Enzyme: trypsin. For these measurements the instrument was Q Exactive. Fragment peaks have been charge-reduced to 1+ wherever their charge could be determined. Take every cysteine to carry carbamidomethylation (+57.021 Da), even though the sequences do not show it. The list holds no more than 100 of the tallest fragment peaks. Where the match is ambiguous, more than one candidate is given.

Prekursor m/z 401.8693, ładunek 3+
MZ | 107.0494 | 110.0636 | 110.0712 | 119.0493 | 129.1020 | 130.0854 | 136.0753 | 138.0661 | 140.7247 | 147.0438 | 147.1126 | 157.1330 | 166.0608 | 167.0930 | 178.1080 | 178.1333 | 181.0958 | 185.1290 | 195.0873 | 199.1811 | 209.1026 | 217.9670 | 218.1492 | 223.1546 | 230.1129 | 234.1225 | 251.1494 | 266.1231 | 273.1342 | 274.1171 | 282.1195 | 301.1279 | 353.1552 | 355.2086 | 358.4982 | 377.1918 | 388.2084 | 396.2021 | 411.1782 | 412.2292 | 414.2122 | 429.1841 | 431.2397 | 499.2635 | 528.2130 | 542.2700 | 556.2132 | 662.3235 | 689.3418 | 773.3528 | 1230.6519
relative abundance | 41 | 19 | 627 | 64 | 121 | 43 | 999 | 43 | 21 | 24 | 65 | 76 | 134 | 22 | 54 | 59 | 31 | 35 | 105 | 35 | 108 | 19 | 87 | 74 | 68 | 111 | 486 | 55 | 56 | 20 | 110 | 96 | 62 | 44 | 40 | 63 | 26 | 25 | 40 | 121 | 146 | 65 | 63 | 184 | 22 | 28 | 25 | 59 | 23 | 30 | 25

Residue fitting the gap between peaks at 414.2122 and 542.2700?
A difference of 128.0578 is observed; it matches glutamine (Q), residue mass 128.0586.

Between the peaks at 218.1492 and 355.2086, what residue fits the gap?
The gap is 137.0594, which matches histidine (H), residue mass 137.0589.

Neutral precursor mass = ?
1202.586 Da, calculated as (m/z − 1.00728) × 3.

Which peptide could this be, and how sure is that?
LHYQYSGHAK [99%]

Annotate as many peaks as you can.
H immonium (110.0712), y1-H2O+ (129.1020), y1-NH3+ (130.0854), Y immonium (136.0753), y1+ (147.1126), int. GH-CO (167.0930), y3++ (178.1080), int. GH (195.0873), int. HA (209.1026), y2+ (218.1492), a2+ (223.1546), b2+ (251.1494), int. GHA (266.1231), int. HY-CO (273.1342), int. SGH (282.1195), int. HY (301.1279), int. SGHA (353.1552), y3+ (355.2086), b3-H2O+ (396.2021), y4+ (412.2292), b3+ (414.2122), int. HYQ (429.1841), y5+ (499.2635), b4+ (542.2700), y6+ (662.3235), y7-NH3+ (773.3528)

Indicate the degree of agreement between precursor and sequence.
Theoretical m/z = 401.8684, thus error = +2.3 ppm.

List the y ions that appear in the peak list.
y1, y2, y3, y4, y5 and y6.

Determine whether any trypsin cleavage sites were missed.
Missed sites: 0.